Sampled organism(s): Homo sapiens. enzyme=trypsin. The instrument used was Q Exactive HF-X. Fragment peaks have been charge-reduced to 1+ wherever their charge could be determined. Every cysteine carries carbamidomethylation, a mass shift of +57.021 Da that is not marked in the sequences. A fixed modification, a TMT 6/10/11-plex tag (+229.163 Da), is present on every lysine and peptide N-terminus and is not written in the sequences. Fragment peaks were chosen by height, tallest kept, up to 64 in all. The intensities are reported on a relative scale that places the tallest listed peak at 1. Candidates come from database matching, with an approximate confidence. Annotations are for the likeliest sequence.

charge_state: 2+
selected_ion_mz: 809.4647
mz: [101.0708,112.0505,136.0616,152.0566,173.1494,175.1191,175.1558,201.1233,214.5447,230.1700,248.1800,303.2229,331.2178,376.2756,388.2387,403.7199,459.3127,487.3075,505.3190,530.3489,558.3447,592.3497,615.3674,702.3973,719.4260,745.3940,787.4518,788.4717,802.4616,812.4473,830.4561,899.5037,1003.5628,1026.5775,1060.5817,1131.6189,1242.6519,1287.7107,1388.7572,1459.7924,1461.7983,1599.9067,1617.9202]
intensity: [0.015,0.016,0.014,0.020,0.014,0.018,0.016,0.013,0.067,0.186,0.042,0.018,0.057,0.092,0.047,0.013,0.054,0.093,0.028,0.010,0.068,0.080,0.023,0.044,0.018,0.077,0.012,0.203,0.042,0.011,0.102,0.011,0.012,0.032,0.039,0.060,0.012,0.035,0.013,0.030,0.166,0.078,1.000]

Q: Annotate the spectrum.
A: 376.2756: y1; 505.3190: y2; 592.3497: y3; 788.4717: y5; 1003.5628: y7; 1060.5817: y8; 1131.6189: y9; 1287.7107: y11; 331.2178: b1; 388.2387: b2; 487.3075: b3; 558.3447: b4; 615.3674: b5; 702.3973: b6; 830.4561: b7; 1026.5775: b9; 1242.6519: b11; 899.5037: y6-17; 812.4473: b7-18; 303.2229: a1; 459.3127: a3; 530.3489: a4; 802.4616: a7; 1617.9202: p; 101.0708: imm. Q; 230.1700: cleaved tag

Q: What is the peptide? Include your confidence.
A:
- TGVAGSQPVSEK (99%)

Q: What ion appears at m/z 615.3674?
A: Ion b5 is the peak at m/z 615.3674: the first 5 residues (TGVAG), charge 1+.

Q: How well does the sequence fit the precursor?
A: The theoretical m/z is 809.4642, which gives an error of +0.6 ppm.